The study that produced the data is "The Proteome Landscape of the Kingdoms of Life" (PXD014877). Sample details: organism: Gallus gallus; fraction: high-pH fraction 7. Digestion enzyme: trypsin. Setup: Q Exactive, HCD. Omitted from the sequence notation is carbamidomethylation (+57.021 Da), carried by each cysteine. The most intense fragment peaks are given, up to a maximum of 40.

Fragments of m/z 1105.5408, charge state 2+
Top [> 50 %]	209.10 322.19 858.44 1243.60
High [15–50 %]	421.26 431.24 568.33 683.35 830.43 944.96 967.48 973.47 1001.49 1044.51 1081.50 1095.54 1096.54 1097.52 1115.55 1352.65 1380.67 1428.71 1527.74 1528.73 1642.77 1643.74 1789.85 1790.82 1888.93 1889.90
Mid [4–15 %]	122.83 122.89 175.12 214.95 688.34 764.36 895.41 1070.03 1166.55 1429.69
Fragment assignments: 175.12 = y1+ | 431.24 = y3+ | 688.34 = y5+ | 858.44 = y7+ | 973.47 = y8+ | 1044.51 = y9+ | 1115.55 = y10+ | 1243.60 = y11+ | 1380.67 = y12+ | 1527.74 = y13+ | 764.36 = y13++ | 1642.77 = y14+ | 1789.85 = y15+ | 895.41 = y15++ | 1888.93 = y16+ | 944.96 = y16++ | 1001.49 = y17++ | 1070.03 = y18++ | 209.10 = b2+ | 322.19 = b3+ | 421.26 = b4+ | 568.33 = b5+ | 683.35 = b6+ | 830.43 = b7+ | 967.48 = b8+ | 1095.54 = b9+ | 1166.55 = b10+ | 1352.65 = b12+ | 1097.52 = y10-H2O+ | 1889.90 = b17-H2O+ | 1096.54 = precursor-H2O++
Peptide call: AHIVFDFHQAADGIQEQQR, firm, 99%
Modifications: none
Chemical formula: C97H144N30O30
Monoisotopic mass: 2209.0665 Da
Error: +0.3 ppm
Explained intensity: 86%
Backbone bonds with an ion: 15 of 18
Precursor neutral mass: 2209.067 Da
Order not fixed by the main ion series: G13-I14, Q15-E16